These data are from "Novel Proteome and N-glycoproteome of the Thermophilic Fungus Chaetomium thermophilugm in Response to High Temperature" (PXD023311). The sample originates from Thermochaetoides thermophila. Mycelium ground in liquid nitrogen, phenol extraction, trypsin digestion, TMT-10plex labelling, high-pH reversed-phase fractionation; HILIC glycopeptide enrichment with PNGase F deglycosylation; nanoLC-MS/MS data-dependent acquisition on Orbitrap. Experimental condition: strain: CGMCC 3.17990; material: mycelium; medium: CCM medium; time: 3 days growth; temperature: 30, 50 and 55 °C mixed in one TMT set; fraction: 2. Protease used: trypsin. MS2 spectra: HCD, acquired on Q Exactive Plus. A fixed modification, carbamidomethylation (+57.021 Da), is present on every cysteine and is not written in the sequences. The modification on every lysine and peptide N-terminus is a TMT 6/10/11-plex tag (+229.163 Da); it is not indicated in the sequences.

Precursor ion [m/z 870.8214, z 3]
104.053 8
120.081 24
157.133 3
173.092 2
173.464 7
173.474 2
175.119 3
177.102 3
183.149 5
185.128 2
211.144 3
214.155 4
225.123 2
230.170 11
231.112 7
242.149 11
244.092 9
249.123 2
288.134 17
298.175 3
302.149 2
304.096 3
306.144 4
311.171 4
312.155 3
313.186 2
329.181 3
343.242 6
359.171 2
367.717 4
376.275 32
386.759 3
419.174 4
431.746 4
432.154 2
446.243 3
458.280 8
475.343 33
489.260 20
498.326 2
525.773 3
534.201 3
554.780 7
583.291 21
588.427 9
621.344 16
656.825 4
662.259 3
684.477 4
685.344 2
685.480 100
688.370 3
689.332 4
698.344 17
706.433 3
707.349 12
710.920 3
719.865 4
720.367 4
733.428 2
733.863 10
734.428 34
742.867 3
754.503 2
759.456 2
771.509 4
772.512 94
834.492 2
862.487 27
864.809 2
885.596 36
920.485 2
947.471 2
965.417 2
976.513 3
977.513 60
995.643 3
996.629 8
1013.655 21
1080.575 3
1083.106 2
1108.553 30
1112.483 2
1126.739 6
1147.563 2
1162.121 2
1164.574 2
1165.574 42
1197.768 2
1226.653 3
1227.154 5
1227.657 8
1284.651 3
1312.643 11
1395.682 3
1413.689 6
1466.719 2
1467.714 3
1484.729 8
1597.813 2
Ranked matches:
1. LDYIQDMGFTAIQISPIVK (prob. 99%)
Modified residues: only the fixed ones | Intensity explained: 78% | Bond coverage: 17 of 18 | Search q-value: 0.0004 | Protein: alpha-amylase (CTHT_0020660, G0S3D9) | Observed mass: 2609.442 Da | Order not shown by the fragments: L1-D2
Fragment matches: 104.053 [imm. M], 120.081 [imm. F], 157.133 [internal-AI-28], 173.092 [internal-TA], 183.149 [internal-PI-28], 185.128 [internal-AI], 211.144 [internal-PI], 214.155 [internal-IQ-28], 230.170 [intact tag], 231.112 [internal-FT-18], 242.149 [internal-IQ], 244.092 [internal-QD], 249.123 [internal-FT], 288.134 [internal-GFT-18], 298.175 [internal-ISP], 304.096 [internal-DMG], 306.144 [internal-GFT], 311.171 [internal-QIS-18], 313.186 [internal-AIQ], 329.181 [internal-QIS], 343.242 [y4^2], 376.275 [y1], 386.759 [y5^2], 432.154 [internal-QDMG], 458.280 [b2], 475.343 [y2], 498.326 [y7-18^2], 588.427 [y3], 621.344 [b3], 685.480 [y4], 706.433 [a4], 734.428 [b4], 754.503 [y5-18], 772.512 [y5], 834.492 [a5], 862.487 [b5], 885.596 [y6], 977.513 [b6], 995.643 [y7-18], 996.629 [y7-17], 1013.655 [y7], 1108.553 [b7], 1126.739 [y8], 1147.563 [b8-18], 1165.574 [b8], 1197.768 [y9], 1284.651 [a9], 1312.643 [b9], 1395.682 [b10-18], 1413.689 [b10], 1466.719 [b11-18], 1467.714 [b11-17], 1484.729 [b11], 1597.813 [b12]